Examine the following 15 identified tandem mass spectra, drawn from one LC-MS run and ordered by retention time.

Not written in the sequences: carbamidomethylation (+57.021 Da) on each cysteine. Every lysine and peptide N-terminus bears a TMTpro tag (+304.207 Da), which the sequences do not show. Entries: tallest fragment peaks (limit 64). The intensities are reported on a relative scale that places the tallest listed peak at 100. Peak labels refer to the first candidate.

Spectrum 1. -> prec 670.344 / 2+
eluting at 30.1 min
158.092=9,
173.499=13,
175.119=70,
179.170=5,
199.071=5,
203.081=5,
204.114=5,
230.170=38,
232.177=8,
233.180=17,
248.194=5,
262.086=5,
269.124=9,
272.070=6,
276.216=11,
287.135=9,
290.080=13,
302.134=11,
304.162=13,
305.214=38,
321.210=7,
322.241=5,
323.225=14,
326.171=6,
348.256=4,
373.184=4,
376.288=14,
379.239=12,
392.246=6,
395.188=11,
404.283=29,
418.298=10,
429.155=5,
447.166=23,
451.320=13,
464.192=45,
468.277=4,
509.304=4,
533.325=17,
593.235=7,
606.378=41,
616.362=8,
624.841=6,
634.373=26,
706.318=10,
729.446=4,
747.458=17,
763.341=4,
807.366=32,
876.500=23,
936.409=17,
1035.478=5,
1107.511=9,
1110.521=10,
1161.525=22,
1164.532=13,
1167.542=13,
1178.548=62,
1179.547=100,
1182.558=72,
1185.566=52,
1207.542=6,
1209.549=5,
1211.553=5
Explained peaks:
- y1 +R, 175.12
- y2 +E, 304.16
- y3 +C, 464.19
- y4 +E, 593.24
- y5 +L, 706.32
- y6 +T, 807.37
- y7 +E, 936.41
- b1 +V, 404.28
- b2 +E, 533.33
- b3 +T, 634.37
- b4 +L, 747.46
- b5 +E, 876.50
- y1-NH3, 158.09
- y2-NH3, 287.14
- y3-NH3, 447.17
- b3-H2O, 616.36
- b4-H2O, 729.45
- a1, 376.29
- a3, 606.38
- intact tag, 305.21
Match: VETLECER
Posterior probability: 99%
Runners-up: n/a
Formula: C49[13C]7H95N13[15N]2O20S; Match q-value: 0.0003; Residues the ladder does not order: none

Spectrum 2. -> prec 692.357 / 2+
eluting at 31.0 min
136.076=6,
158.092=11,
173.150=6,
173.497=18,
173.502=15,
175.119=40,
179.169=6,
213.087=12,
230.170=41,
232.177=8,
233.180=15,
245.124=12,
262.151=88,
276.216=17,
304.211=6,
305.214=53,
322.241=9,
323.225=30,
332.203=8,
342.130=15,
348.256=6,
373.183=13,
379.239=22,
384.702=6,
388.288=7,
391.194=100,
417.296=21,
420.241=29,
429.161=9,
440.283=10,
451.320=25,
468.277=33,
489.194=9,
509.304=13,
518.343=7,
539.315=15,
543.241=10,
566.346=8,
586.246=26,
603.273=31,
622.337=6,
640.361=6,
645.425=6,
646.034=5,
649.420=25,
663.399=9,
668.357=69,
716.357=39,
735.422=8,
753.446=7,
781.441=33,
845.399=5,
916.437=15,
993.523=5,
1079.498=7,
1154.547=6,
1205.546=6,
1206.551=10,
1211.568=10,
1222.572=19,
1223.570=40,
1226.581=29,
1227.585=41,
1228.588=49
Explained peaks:
- y1 +R, 175.12
- y2 +S, 262.15
- y3 +E, 391.19
- y5 +PD, 603.27
- y6 +I, 716.36
- y7 +E, 845.40
- y8 +A, 916.44
- b1 +Y, 468.28
- b2 +A, 539.32
- b3 +E, 668.36
- b4 +I, 781.44
- b6 +PD, 993.52
- y1-NH3, 158.09
- y2-NH3, 245.12
- y3-H2O, 373.18
- y4-NH3, 489.19
- y5-NH3, 586.25
- a1, 440.28
- a3, 640.36
- a4, 753.45
- int. PD, 213.09
- int. PDE, 342.13
- int. PDES, 429.16
- imm Y, 136.08
- intact tag, 305.21
Match: YAEIPDESR
Posterior probability: 99%
Runners-up: n/a
Formula: C54[13C]7H95N13[15N]2O21; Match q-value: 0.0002; Residues the ladder does not order: P5-D6

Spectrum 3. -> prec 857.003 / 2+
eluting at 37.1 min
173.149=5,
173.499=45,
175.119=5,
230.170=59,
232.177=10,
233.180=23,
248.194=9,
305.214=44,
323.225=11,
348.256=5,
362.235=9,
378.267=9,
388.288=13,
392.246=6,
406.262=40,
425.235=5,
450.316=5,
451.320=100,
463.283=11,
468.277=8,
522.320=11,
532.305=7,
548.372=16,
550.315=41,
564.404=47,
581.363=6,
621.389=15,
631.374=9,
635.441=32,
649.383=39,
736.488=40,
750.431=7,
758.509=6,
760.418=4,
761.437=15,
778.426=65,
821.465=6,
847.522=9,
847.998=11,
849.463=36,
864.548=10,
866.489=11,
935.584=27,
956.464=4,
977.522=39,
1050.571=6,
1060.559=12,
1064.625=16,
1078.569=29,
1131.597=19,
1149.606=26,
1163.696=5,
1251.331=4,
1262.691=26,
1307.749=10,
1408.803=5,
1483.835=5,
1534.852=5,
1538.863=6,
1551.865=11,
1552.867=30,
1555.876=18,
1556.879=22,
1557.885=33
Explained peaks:
- y1 +K, 451.32
- y2 +L, 564.40
- y3 +A, 635.44
- y4 +T, 736.49
- y5 +Q, 864.55
- y6 +A, 935.58
- y7 +E, 1064.63
- y8 +V, 1163.70
- y10 +GS, 1307.75
- b1 +T, 406.26
- b2 +G, 463.28
- b3 +S, 550.32
- b4 +V, 649.38
- b5 +E, 778.43
- b6 +A, 849.46
- b7 +Q, 977.52
- b8 +T, 1078.57
- b9 +A, 1149.61
- b10 +L, 1262.69
- y5-NH3, 847.52
- b3-H2O, 532.31
- b4-H2O, 631.37
- b5-H2O, 760.42
- b8-H2O, 1060.56
- b9-H2O, 1131.60
- a1, 378.27
- a3, 522.32
- a4, 621.39
- a5, 750.43
- a6, 821.47
- a8, 1050.57
- precursor-H2O++, 848.00
- intact tag, 305.21
Match: TGSVEAQTALK
Posterior probability: 99%
Runners-up: n/a
Formula: C62[13C]14H131N15[15N]4O24; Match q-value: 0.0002; Residues the ladder does not order: none

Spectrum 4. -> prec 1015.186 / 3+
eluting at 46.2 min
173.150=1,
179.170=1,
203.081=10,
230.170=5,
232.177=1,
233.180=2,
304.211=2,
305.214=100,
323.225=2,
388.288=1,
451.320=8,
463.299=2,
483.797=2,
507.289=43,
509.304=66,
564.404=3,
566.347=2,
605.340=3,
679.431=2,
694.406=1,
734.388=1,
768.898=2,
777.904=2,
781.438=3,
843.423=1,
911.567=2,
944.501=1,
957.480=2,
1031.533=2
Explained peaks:
- y1 +K, 451.32
- y2 +D, 566.35
- y3 +Q, 694.41
- y4 +S, 781.44
- y5 +Y, 944.50
- y6 +S, 1031.53
- b3++ +KND, 483.80
- b5++ +QD, 605.34
- b8++ +GNS, 734.39
- b9++ +S, 777.90
- b10++ +M, 843.42
- b12++ +ID, 957.48
- b9-H2O++, 768.90
- intact tag, 305.21
Match: KNDQDGNSSMIDVSYSQDK
Posterior probability: 90%
Runners-up: n/a
Formula: C109[13C]21H210N28[15N]6O46S; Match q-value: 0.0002; Residues the ladder does not order: K1-D3, Q4-D5, G6-S8, I11-D12

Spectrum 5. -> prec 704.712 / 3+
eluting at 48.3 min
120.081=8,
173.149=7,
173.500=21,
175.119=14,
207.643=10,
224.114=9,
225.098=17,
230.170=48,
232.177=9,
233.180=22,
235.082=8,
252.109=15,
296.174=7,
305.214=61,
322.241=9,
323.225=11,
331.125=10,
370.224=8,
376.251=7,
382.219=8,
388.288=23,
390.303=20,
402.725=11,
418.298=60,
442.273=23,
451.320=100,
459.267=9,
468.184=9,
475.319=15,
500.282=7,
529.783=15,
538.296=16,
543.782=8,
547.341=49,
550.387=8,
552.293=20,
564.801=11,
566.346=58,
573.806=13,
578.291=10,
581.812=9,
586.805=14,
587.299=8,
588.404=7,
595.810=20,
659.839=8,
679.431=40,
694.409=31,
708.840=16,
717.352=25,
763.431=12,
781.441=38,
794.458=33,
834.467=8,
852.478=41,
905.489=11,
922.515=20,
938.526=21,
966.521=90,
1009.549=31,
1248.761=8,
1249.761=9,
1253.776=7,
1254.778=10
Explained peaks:
- y1 +K, 451.32
- y2 +D, 566.35
- y3 +L, 679.43
- y4 +D, 794.46
- y5 +Q, 922.52
- y6 +S, 1009.55
- y7++ +H, 573.81
- b1 +L, 418.30
- b2 +E, 547.34
- b3 +F, 694.41
- b4 +S, 781.44
- b5 +A, 852.48
- b6 +N, 966.52
- b7++ +H, 552.29
- b8++ +S, 595.81
- b9++ +Q, 659.84
- b10++ +D, 717.35
- y5-NH3, 905.49
- y7-H2O++, 564.80
- b4-H2O, 763.43
- b5-H2O, 834.47
- b7-NH3++, 543.78
- b8-H2O++, 586.81
- b8-NH3++, 587.30
- b10-NH3++, 708.84
- a1, 390.30
- a6, 938.53
- int. NH-CO, 224.11
- int. HS, 225.10
- int. NH, 252.11
- int. SQD, 331.13
- int. HSQD, 468.18
- imm F, 120.08
- intact tag, 305.21
Match: LEFSANHSQDLDK
Posterior probability: 99%
Runners-up: n/a
Formula: C80[13C]14H148N20[15N]4O30; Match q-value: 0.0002; Residues the ladder does not order: none

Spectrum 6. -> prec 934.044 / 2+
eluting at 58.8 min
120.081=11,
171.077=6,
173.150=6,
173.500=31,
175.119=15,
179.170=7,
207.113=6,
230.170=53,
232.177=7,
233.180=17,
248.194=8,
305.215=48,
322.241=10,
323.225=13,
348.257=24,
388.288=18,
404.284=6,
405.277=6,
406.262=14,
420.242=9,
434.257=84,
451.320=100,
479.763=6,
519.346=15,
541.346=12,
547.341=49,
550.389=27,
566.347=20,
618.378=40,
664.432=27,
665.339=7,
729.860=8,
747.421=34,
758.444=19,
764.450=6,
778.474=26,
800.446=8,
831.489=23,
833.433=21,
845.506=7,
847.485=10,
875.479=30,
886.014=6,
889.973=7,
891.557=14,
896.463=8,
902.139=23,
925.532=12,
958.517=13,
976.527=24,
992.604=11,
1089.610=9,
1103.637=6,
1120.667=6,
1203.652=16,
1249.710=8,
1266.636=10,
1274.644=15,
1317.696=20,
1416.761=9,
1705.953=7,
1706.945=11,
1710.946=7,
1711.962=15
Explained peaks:
- y1 +K, 451.32
- y2 +V, 550.39
- y3 +N, 664.43
- y4 +N, 778.47
- y5 +L, 891.56
- y6 +T, 992.60
- y7 +Q, 1120.67
- y8 +E, 1249.71
- b1 +E, 434.26
- b2 +L, 547.34
- b3 +A, 618.38
- b4 +E, 747.42
- b5 +Q, 875.48
- b6 +T, 976.53
- b7 +L, 1089.61
- b8 +N, 1203.65
- b9 +N, 1317.70
- b10 +V, 1416.76
- y7-NH3, 1103.64
- b6-H2O, 958.52
- a1, 406.26
- a2, 519.35
- a5, 847.49
- precursor-NH3++, 925.53
- intact tag, 305.22
Match: ELAEQTLNNVK
Posterior probability: 99%
Runners-up: n/a
Formula: C69[13C]14H141N17[15N]4O26; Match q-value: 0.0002; Residues the ladder does not order: none

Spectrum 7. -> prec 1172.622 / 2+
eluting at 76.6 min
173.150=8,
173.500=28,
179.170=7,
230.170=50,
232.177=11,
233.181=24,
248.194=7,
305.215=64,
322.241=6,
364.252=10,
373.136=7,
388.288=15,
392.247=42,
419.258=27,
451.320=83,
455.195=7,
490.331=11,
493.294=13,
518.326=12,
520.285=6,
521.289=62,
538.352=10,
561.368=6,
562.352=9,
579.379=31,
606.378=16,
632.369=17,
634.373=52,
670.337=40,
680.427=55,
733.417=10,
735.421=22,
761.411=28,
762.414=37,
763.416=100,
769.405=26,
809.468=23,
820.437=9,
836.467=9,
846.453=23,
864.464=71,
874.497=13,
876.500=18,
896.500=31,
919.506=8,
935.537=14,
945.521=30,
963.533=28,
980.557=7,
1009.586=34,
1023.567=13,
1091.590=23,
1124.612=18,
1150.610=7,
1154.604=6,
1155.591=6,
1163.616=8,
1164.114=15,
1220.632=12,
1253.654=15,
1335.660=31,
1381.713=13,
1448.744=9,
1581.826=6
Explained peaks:
- y1 +K, 451.32
- y2 +Q, 579.38
- y3 +T, 680.43
- y4 +E, 809.47
- y5 +S, 896.50
- y6 +L, 1009.59
- y7 +D, 1124.61
- y8 +E, 1253.65
- y9 +Q, 1381.71
- y11 +TV, 1581.83
- b1 +S, 392.25
- b2 +E, 521.29
- b3 +L, 634.37
- b4 +E, 763.42
- b5 +T, 864.46
- b6 +V, 963.53
- b7 +Q, 1091.59
- b8 +E, 1220.63
- b9 +D, 1335.66
- b10 +L, 1448.74
- y2-H2O, 561.37
- y2-NH3, 562.35
- b5-H2O, 846.45
- b6-H2O, 945.52
- a1, 364.25
- a2, 493.29
- a3, 606.38
- a4, 735.42
- a5, 836.47
- a6, 935.54
- precursor-H2O++, 1163.62
- precursor-NH3++, 1164.11
- int. QED, 373.14
- intact tag, 305.22
Match: SELETVQEDLSETQK
Posterior probability: 99%
Runners-up: n/a
Formula: C87[13C]14H168N20[15N]4O38; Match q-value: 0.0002; Residues the ladder does not order: none

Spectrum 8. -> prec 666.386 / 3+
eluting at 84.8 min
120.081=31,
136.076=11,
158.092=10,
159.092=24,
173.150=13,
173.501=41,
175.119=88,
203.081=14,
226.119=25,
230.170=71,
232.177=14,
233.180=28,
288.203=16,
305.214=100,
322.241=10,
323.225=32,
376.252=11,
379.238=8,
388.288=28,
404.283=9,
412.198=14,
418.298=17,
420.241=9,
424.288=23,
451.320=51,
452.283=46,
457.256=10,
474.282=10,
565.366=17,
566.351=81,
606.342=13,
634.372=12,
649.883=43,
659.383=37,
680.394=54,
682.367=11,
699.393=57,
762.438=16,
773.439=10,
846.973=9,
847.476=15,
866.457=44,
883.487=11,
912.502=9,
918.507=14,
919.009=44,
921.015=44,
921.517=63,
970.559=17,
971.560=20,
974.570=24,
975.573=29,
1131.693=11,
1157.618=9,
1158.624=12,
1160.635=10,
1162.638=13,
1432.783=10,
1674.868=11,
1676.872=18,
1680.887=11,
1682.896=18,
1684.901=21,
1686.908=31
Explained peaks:
- y1 +R, 175.12
- y2 +L, 288.20
- y3 +W, 474.28
- y5 +PQ, 699.39
- y6 +K, 1131.69
- y6++, 566.35
- y8++ +AD, 659.38
- y9 +D, 1432.78
- y10++ +L, 773.44
- b1 +F, 452.28
- b2 +L, 565.37
- b3 +D, 680.39
- b5 +AD, 866.46
- b6++ +K, 649.88
- b8++ +PQ, 762.44
- y1-NH3, 158.09
- y3-NH3, 457.26
- y5-NH3, 682.37
- b9-NH3++, 846.97
- a1, 424.29
- int. PQ, 226.12
- int. PQW, 412.20
- imm F, 120.08
- imm W, 159.09
- intact tag, 305.21
- b9-NH3++ 13C, 847.48
Match: FLDADKPQWLR
Posterior probability: 99%
Runners-up: n/a
Formula: C81[13C]14H147N19[15N]4O23; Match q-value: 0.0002; Residues the ladder does not order: A4-D5, P7-Q8

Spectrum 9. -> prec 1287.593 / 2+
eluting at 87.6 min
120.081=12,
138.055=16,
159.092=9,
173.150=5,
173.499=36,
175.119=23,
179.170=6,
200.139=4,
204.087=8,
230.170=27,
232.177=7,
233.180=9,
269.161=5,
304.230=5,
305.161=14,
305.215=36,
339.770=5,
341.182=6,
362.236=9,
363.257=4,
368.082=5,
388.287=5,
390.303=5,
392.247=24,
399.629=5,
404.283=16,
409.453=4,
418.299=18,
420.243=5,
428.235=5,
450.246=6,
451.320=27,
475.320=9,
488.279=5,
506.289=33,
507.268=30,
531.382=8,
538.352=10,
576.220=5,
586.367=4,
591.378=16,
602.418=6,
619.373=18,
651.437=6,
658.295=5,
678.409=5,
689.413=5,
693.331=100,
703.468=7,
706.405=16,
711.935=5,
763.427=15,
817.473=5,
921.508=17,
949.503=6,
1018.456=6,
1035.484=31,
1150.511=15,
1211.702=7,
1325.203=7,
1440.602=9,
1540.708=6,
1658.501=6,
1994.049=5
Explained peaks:
- y1 +R, 175.12
- y4 +GAF, 450.25
- y5 +G, 507.27
- y7 +GE, 693.33
- y10 +NLD, 1035.48
- y11 +D, 1150.51
- b1 +S, 392.25
- b2 +N, 506.29
- b3 +I, 619.37
- b4 +S, 706.41
- b5 +G, 763.43
- b6 +W, 949.50
- y2-NH3, 305.16
- y10-NH3, 1018.46
- b2-H2O, 488.28
- a3, 591.38
- a4, 678.41
- a6, 921.51
- imm F, 120.08
- imm W, 159.09
- intact tag, 305.22
Match: SNISGWWSSDDNLDGEGGAFR
Posterior probability: 99%
Runners-up: n/a
Formula: C105[13C]7H161N29[15N]2O39; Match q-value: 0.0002; Residues the ladder does not order: W7-D10, N12-D14, G15-E16, G18-F20

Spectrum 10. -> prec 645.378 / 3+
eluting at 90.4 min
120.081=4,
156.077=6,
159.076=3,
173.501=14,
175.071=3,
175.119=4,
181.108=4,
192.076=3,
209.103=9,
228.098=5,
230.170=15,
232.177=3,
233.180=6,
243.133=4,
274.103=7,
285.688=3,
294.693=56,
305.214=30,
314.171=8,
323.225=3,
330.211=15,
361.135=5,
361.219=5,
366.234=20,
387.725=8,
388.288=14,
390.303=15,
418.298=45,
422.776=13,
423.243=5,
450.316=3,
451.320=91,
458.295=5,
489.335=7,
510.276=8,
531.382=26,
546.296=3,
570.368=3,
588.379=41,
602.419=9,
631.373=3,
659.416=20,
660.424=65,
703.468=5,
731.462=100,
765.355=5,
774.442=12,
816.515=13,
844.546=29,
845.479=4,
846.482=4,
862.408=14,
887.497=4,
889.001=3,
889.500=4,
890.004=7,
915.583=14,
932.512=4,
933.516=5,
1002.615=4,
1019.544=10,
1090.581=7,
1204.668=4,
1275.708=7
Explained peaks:
- y1 +K, 451.32
- y2 +H, 588.38
- y2++, 294.69
- y3 +A, 659.42
- y3++, 330.21
- y4 +D, 774.44
- y4++, 387.73
- y5 +A, 845.48
- y5++, 423.24
- y6 +S, 932.51
- y7 +S, 1019.54
- y7++, 510.28
- y8 +A, 1090.58
- b1 +I, 418.30
- b2 +L, 531.38
- b3 +E, 660.42
- b4 +A, 731.46
- b5 +L, 844.55
- b6 +A, 915.58
- b7 +S, 1002.62
- b10 +SAD, 1275.71
- y2-H2O, 570.37
- a1, 390.30
- a4, 703.47
- int. AS, 159.08
- int. SS, 175.07
- int. AH-CO, 181.11
- int. AH, 209.10
- int. LE, 243.13
- int. SAD, 274.10
- int. LEA, 314.17
- int. SSAD, 361.14
- intact tag, 305.21
- y5 13C, 846.48
- y6 13C, 933.52
Match: ILEALASSADAHK
Posterior probability: 99%
Runners-up: n/a
Formula: C73[13C]14H146N18[15N]4O26; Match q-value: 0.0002; Residues the ladder does not order: none

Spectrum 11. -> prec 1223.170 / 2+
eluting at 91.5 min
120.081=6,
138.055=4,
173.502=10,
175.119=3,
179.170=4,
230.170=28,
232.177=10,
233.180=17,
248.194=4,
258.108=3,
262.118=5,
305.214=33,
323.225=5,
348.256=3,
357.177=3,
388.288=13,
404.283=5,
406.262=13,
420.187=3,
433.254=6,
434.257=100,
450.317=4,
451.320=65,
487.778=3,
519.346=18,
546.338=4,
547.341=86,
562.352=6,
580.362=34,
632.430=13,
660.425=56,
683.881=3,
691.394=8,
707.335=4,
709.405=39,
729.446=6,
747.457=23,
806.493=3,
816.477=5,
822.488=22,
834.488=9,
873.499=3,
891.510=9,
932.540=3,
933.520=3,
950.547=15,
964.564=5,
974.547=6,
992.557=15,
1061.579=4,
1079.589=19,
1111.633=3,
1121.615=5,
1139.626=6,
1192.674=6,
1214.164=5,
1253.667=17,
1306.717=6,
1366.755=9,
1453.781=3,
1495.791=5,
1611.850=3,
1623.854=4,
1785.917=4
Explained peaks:
- y1 +K, 451.32
- y2 +E, 580.36
- y3 +E, 709.41
- y4 +I, 822.49
- y5 +Q, 950.55
- y6 +E, 1079.59
- y7 +I, 1192.67
- y8 +N, 1306.72
- y9 +F, 1453.78
- y11 +GT, 1611.85
- y13 +SS, 1785.92
- b1 +E, 434.26
- b2 +L, 547.34
- b3 +I, 660.43
- b4 +S, 747.46
- b5 +S, 834.49
- b6 +G, 891.51
- b7 +T, 992.56
- b8 +F, 1139.63
- b9 +N, 1253.67
- b10 +I, 1366.76
- b11 +E, 1495.79
- b12 +Q, 1623.85
- y2-H2O, 562.35
- y3-H2O, 691.39
- y5-H2O, 932.54
- y5-NH3, 933.52
- y6-H2O, 1061.58
- b4-H2O, 729.45
- b5-H2O, 816.48
- b6-H2O, 873.50
- b7-H2O, 974.55
- b8-H2O, 1121.62
- a1, 406.26
- a2, 519.35
- a3, 632.43
- a5, 806.49
- a7, 964.56
- a8, 1111.63
- precursor-H2O++, 1214.16
- int. EQ, 258.11
- int. FN, 262.12
- int. NIE, 357.18
- int. GTFN, 420.19
- imm F, 120.08
- intact tag, 305.21
Match: ELISSGTFNIEQIEEK
Posterior probability: 99%
Runners-up: n/a
Formula: C96[13C]14H179N21[15N]4O36; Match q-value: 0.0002; Residues the ladder does not order: none

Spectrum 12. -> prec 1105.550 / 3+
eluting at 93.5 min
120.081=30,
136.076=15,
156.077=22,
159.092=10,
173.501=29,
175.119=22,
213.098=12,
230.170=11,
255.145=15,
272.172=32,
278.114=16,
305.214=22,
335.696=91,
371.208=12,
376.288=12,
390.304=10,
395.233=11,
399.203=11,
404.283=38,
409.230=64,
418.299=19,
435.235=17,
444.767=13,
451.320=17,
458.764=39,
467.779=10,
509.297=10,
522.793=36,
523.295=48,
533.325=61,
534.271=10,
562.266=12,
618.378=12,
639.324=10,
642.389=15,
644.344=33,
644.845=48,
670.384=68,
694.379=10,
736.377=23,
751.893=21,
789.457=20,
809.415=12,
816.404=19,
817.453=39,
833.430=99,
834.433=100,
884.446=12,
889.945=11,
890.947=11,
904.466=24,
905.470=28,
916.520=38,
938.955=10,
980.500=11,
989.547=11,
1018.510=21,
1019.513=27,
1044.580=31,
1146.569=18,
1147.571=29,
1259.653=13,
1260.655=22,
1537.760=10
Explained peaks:
- y1 +R, 175.12
- y2 +P, 272.17
- y3 +Y, 435.24
- y5 +GF, 639.32
- y6 +P, 736.38
- y7 +P, 833.43
- y8 +A, 904.47
- y9 +N, 1018.51
- y10 +Q, 1146.57
- y11 +L, 1259.65
- b1 +V, 404.28
- b2 +E, 533.33
- b3 +H, 670.38
- b3++, 335.70
- b4 +F, 817.45
- b4++, 409.23
- b5 +V, 916.52
- b5++, 458.76
- b6 +Q, 1044.58
- b6++, 522.79
- b8++ +WG, 644.34
- b12++, 889.95
- y2-NH3, 255.15
- y7-NH3, 816.40
- a1, 376.29
- a3, 642.39
- a4, 789.46
- int. NY, 278.11
- int. PPGF, 399.20
- int. PPGFY, 562.27
- imm F, 120.08
- imm Y, 136.08
- imm W, 159.09
- intact tag, 305.21
- b8++ 13C, 644.85
- y7 13C, 834.43
- y8 13C, 905.47
Match: VEHFVQWGVDNYNYLQNAPPGFYPR
Posterior probability: 99%
Runners-up: n/a
Formula: C150[13C]7H217N37[15N]2O41; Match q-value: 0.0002; Residues the ladder does not order: W7-G8, V9-Y12, N13-Y14, G21-F22

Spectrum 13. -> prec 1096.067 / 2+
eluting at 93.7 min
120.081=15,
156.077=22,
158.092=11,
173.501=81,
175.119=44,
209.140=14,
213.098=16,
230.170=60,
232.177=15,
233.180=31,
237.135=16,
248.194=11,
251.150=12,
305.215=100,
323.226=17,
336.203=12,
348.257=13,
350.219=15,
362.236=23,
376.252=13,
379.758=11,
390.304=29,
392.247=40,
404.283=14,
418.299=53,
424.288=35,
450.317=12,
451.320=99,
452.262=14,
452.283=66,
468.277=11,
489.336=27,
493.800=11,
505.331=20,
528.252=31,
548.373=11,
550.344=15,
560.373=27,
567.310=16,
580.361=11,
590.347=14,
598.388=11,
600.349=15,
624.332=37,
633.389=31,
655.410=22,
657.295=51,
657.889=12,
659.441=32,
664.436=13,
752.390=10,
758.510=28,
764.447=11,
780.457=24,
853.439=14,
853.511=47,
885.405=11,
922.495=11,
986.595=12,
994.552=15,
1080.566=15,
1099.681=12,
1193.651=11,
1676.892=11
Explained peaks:
- y1 +R, 175.12
- y4 +SHE, 528.25
- y5 +E, 657.30
- y7 +LD, 885.41
- b1 +G, 362.24
- b3 +FD, 624.33
- b4 +Q, 752.39
- b5 +T, 853.44
- b7 +IN, 1080.57
- b8 +L, 1193.65
- y1-NH3, 158.09
- imm F, 120.08
- intact tag, 305.22
Match: GFDQTINLILDESHER
Posterior probability: 99%
Runners-up: n/a
Formula: C89[13C]7H152N24[15N]2O32; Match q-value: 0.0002; Residues the ladder does not order: F2-D3, I6-N7, L10-D11, S13-E15

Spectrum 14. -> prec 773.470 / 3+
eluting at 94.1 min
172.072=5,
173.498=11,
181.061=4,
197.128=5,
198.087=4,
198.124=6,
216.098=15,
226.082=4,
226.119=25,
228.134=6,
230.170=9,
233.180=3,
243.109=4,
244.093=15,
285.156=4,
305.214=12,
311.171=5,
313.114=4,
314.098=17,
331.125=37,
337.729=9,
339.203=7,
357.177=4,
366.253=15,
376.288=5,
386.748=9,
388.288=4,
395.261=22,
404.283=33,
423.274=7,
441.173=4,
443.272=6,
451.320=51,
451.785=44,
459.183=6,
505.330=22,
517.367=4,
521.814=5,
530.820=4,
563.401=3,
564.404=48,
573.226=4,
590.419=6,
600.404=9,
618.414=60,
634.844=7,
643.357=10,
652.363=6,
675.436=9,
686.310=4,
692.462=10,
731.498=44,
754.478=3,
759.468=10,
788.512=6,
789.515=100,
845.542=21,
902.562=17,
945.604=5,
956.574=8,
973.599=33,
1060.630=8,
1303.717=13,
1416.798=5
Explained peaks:
- y1 +K, 451.32
- y2 +L, 564.40
- y3 +Q, 692.46
- y4 +P, 789.52
- y4++, 395.26
- b1 +V, 404.28
- b2 +T, 505.33
- b3 +I, 618.41
- b4 +L, 731.50
- b5 +N, 845.54
- b6 +G, 902.56
- b7 +A, 973.60
- b8 +S, 1060.63
- b10 +QD, 1303.72
- b11 +L, 1416.80
- y3-NH3, 675.44
- y4-NH3++, 386.75
- b3-H2O, 600.40
- b7-NH3, 956.57
- a1, 376.29
- a3, 590.42
- a7, 945.60
- int. NG, 172.07
- int. SQ-H2O, 198.09
- int. PQ-CO, 198.12
- int. SQ, 216.10
- int. PQ, 226.12
- int. LN, 228.13
- int. NGA, 243.11
- int. QD, 244.09
- int. LNG, 285.16
- int. SQD-H2O, 313.11
- int. SQD, 331.13
- int. IPQ, 339.20
- int. QDL, 357.18
- intact tag, 305.21
Match: VTILNGASQDLIPQLK
Posterior probability: 99%
Runners-up: n/a
Formula: C92[13C]14H182N22[15N]4O30; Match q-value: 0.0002; Residues the ladder does not order: Q9-D10

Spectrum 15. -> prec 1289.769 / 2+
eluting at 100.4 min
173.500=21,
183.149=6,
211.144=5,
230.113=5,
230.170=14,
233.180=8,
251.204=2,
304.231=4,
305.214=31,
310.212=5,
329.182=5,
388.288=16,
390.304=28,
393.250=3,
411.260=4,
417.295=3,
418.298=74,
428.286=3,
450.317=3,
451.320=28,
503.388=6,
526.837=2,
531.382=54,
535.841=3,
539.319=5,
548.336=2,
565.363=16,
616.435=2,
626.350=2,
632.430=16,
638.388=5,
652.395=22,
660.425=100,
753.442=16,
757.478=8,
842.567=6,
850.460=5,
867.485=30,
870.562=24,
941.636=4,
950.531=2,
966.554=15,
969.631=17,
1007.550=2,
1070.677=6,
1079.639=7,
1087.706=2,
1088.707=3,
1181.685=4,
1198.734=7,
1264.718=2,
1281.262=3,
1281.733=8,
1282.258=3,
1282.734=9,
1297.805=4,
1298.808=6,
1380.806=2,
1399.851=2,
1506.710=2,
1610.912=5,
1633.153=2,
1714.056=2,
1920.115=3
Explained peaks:
- y1 +K, 451.32
- y2 +N, 565.36
- y3 +S, 652.40
- y4 +T, 753.44
- y5 +N, 867.49
- y6 +V, 966.55
- y7 +L, 1079.64
- y9 +TT, 1281.73
- y10 +V, 1380.81
- b1 +L, 418.30
- b2 +L, 531.38
- b3 +E, 660.43
- b4 +P, 757.48
- b5 +L, 870.56
- b6 +V, 969.63
- b7 +T, 1070.68
- b8 +Q, 1198.73
- b9 +V, 1297.81
- y2-NH3, 548.34
- y5-NH3, 850.46
- a1, 390.30
- a2, 503.39
- a3, 632.43
- a5, 842.57
- a6, 941.64
- precursor-NH3++, 1281.26
- int. PL-CO, 183.15
- int. PL, 211.14
- int. TQ, 230.11
- int. PLV, 310.21
- int. VTQ, 329.18
- int. PLVT, 411.26
- int. PLVTQ, 539.32
- int. PLVTQV, 638.39
- intact tag, 305.21
- y9 13C, 1282.73
- b9 13C, 1298.81
Match: LLEPLVTQVTTLVNTSNK
Posterior probability: 99%
Runners-up: n/a
Formula: C103[13C]14H202N24[15N]4O35; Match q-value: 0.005; Residues the ladder does not order: none

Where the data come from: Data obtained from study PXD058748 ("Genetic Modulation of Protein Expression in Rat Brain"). The biological material was derived from Rattus norvegicus. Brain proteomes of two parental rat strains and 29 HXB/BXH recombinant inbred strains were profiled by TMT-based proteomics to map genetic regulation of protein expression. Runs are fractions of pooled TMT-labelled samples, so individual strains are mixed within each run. Sample conditions: material: whole brain. The enzyme used for digestion was trypsin. The instrument in this experiment was Orbitrap Fusion; ions were fragmented by HCD.